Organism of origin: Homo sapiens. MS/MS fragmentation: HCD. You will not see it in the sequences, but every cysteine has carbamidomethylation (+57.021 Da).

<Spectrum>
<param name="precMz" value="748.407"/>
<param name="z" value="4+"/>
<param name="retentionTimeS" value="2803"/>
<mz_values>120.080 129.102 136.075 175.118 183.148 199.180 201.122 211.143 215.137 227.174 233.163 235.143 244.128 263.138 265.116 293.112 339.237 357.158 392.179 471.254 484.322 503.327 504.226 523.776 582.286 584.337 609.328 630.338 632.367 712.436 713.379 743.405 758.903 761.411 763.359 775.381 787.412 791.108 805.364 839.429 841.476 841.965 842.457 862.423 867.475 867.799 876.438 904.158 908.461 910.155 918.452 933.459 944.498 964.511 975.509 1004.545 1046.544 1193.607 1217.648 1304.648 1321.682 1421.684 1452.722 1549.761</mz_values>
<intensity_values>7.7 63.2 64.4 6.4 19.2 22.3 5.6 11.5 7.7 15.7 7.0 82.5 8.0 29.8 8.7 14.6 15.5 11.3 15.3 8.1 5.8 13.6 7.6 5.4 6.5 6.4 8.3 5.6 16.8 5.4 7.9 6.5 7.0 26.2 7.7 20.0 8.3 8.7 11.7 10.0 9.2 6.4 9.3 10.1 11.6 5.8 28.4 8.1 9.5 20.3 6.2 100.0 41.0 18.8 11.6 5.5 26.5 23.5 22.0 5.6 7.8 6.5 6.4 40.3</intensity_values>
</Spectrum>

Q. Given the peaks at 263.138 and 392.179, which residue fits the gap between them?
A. Subtraction gives 129.041, which matches the residue mass of glutamate (E) (129.043).

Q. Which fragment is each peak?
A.
m/z 503.327: y4
m/z 632.367: y5 +E
m/z 761.411: y6 +E
m/z 876.438: y7 +D
m/z 933.459: y8 +G
m/z 1046.544: y9 +L
m/z 523.776: y9^2
m/z 1193.607: y10 +F
m/z 1549.761: y13 +PMQ
m/z 775.381: y13^2
m/z 839.429: y14^2 +K
m/z 944.498: y16^2 +PI
m/z 791.108: y20^3
m/z 910.155: y23^3 +ELD
m/z 964.511: y24^3 +Y
m/z 263.138: b2 +VY
m/z 392.179: b3 +E
m/z 862.423: b7
m/z 975.509: b8 +L
m/z 129.102: y1-H2O
m/z 743.405: y6-H2O
m/z 1304.648: y11-NH3
m/z 235.143: a2
m/z 183.148: int. PI-CO
m/z 201.122: int. TV
m/z 211.143: int. PI
m/z 244.128: int. DK
m/z 265.116: int. YE-CO
m/z 293.112: int. YE
m/z 339.237: int. LKP
m/z 357.158: int. PMQ
m/z 471.254: int. LDKN
m/z 484.322: int. KNLK
m/z 504.226: int. PMQF
m/z 120.080: F immonium
m/z 136.075: Y immonium

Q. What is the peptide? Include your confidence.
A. VYELDKNLKPIKPMQFLGDEETVRK
Certainty: 99%

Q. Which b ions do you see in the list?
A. b2, b3, b7 and b8.

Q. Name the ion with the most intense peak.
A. At m/z 933.459: y8, corresponding to the last 8 residues (GDEETVRK), charge 1+.

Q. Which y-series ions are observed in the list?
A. y4, y5, y6, y7, y8, y9, y10, y13, y14, y16, y20, y23 and y24.

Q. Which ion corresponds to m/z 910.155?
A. The signal at m/z 910.155 corresponds to y23^3, namely the last 23 residues (ELDKNLKPIKPMQFLGDEETVRK), charge 3+.